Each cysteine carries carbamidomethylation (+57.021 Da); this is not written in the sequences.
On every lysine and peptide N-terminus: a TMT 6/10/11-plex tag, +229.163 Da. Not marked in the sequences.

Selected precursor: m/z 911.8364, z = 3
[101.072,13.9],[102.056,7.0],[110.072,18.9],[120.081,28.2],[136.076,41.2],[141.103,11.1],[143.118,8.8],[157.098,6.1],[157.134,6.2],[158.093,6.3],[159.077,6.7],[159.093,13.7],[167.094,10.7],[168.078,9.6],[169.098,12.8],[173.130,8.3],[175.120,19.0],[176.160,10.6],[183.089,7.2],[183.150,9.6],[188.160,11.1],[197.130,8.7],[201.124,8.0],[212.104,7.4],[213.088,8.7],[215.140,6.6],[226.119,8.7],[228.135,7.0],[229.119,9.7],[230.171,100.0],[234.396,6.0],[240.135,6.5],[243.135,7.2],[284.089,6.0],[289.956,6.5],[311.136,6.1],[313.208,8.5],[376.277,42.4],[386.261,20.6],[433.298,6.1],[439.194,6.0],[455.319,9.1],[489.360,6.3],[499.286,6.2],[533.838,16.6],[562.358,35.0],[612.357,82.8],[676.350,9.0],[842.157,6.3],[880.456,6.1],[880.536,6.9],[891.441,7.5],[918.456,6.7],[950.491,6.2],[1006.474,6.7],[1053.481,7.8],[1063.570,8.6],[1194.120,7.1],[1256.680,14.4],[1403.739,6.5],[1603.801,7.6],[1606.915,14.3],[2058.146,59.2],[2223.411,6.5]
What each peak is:
immonium W 159.093
tag ion 230.171
y_1 376.277
y_2 562.358
b_4-CH4SO 612.357
b_4 676.350
y_5 950.491
y_6 1063.570
y_12 1603.801
b_12-CH4SO 1606.915
y_14 2058.146
Leading candidate: M[Oxidation]LADPKPASLGDIWSDWK
Estimated confidence: 90%
PTMs: oxidation on M1 | Molecular formula: C117[13C]12H200N25[15N]3O34S | Intensity explained: 42% | Backbone bonds with an ion: 6 of 17 | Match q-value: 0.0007 | Organism: Cupriavidus necator | Observed mass: 2732.487 Da | Order not fixed by the main ion series: M1-D4, P5-K6, P7-D12, W14-D16

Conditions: Organism: Cupriavidus necator H16. Sample conditions: strain: H16; material: cells. The digesting enzyme was trypsin. Acquisition instrument: Q Exactive. Peaks come from MaxQuant's processed lists, in which most multiply charged fragments are given as 1+.